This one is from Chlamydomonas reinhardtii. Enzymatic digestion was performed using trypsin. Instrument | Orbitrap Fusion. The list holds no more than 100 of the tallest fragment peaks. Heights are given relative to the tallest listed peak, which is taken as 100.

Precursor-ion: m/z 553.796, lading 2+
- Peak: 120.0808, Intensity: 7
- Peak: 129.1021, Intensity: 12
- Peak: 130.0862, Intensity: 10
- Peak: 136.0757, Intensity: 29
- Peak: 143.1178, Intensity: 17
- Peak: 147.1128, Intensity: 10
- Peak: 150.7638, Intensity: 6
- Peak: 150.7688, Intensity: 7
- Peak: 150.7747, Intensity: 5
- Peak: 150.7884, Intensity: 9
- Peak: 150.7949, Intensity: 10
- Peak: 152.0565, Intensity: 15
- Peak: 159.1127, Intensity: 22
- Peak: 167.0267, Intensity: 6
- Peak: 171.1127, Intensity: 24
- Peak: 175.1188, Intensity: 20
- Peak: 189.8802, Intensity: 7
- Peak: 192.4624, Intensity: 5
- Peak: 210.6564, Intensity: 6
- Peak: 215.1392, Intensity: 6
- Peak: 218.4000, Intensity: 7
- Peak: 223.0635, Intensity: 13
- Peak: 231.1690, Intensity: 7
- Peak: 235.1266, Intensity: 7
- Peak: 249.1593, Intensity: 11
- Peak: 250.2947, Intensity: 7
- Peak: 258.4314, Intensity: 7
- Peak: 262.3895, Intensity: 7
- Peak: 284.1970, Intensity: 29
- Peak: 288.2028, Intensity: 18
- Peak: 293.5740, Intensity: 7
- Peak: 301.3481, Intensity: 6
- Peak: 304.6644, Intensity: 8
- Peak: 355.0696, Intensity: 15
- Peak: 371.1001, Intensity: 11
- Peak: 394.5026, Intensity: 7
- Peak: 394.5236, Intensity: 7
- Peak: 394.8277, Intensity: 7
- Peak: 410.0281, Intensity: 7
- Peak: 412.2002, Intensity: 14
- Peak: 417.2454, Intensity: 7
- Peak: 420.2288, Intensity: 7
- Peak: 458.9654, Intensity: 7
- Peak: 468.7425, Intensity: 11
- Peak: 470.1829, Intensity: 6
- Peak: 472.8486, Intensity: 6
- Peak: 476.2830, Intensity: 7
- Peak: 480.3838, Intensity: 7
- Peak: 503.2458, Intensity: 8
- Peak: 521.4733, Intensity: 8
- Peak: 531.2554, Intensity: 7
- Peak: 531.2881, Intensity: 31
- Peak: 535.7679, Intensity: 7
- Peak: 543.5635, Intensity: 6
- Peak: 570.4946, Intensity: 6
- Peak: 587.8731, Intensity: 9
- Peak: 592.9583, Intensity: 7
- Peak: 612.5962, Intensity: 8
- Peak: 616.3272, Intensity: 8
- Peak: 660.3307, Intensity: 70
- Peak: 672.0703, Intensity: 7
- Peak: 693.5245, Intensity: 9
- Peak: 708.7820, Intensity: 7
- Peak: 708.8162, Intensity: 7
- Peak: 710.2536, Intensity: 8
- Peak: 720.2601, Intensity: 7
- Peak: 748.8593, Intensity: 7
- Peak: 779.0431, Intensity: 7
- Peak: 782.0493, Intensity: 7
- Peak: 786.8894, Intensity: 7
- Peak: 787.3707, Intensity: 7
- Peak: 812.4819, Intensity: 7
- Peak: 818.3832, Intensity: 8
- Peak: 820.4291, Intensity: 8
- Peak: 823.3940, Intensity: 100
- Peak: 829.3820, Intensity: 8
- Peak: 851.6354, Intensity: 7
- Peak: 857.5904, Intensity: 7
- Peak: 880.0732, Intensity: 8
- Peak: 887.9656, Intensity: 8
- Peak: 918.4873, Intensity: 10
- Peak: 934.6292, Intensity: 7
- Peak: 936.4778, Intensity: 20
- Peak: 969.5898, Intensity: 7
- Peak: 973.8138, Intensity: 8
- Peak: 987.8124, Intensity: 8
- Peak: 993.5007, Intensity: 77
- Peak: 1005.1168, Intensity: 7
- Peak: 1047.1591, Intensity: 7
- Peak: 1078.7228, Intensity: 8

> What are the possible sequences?
LGLYENELR
P(correct): 99%

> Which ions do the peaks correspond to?
175.1188 = y1, 288.2028 = y2, 417.2454 = y3, 531.2881 = y4, 660.3307 = y5, 823.3940 = y6, 412.2002 = y6++, 936.4778 = y7, 468.7425 = y7++, 993.5007 = y8, 171.1127 = b2, 284.1970 = b3, 143.1178 = a2, 136.0757 = Y immonium

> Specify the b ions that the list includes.
b2 and b3.

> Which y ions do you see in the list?
y1, y2, y3, y4, y5, y6, y7 and y8.

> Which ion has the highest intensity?
The m/z 823.3940 peak is y6, meaning the last 6 residues (YENELR), charge 1+.

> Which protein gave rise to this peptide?
CSL protein (CSL, A0A1Z4F5T9), residues 309 to 317.